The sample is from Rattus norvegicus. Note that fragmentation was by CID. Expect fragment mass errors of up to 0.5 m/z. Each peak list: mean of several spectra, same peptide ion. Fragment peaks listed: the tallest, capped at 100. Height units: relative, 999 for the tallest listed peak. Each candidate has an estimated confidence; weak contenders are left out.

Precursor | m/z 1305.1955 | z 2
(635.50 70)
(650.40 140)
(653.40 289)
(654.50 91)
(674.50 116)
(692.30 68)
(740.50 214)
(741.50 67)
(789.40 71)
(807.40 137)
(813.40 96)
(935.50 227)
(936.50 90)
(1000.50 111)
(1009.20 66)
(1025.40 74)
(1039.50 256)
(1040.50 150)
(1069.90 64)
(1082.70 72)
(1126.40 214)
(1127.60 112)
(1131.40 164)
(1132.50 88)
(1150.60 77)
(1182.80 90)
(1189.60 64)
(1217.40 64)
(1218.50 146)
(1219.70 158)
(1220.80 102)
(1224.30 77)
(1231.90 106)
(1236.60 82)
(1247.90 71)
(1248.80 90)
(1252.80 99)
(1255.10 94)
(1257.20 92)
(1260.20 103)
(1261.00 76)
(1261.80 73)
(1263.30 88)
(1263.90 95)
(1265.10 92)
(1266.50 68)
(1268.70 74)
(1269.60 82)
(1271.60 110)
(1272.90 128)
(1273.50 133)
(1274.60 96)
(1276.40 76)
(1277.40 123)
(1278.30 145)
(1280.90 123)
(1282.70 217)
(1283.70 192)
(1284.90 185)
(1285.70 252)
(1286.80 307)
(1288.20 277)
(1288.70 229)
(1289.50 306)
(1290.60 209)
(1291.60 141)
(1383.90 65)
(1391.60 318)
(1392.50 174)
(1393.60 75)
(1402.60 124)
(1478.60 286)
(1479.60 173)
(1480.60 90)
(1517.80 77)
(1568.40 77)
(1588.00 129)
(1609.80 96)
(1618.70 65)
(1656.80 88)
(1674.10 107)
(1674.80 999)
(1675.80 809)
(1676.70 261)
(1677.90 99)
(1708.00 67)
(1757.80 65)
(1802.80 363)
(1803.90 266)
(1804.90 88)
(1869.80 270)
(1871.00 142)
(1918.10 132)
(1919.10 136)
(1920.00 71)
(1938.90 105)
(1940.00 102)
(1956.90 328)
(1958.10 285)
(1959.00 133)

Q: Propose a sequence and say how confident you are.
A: IGFGAFVDKPVSPYMFISPPQAIK
Estimated confidence: 0.99

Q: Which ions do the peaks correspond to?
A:
y15 1674.80
y15 13C 1675.80
y16 1802.80
b18 1956.90
y12 1391.60
y6 653.40
y13 or b14 1478.60
b18 13C 1958.10
b17 1869.80
y16 13C 1803.90
b9 935.50
y7 740.50
y12 13C 1392.50
y10 or b11 1131.40
b12 1218.50
b17 13C 1871.00
b8 807.40
y17 13C 1919.10
y17 1918.10
y9 1000.50
b18-H2O 1938.90
b18-H2O 13C 1940.00
b15 1609.80
y6 13C 654.50
b9 13C 936.50
y23²⁺ 1248.80
y15-H2O 1656.80
y19²⁺ 1082.70
b7 692.30
y7 13C 741.50
y18²⁺ 1009.20

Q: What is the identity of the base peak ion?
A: The ion at m/z 1674.80 is y15, corresponding to the last 15 residues (PVSPYMFISPPQAIK), charge 1+.

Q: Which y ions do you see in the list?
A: y6, y7, y9, y12, y15, y16, y17, y18, y19 and y23.

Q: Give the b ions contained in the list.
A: b7, b8, b9, b12, b15, b17 and b18.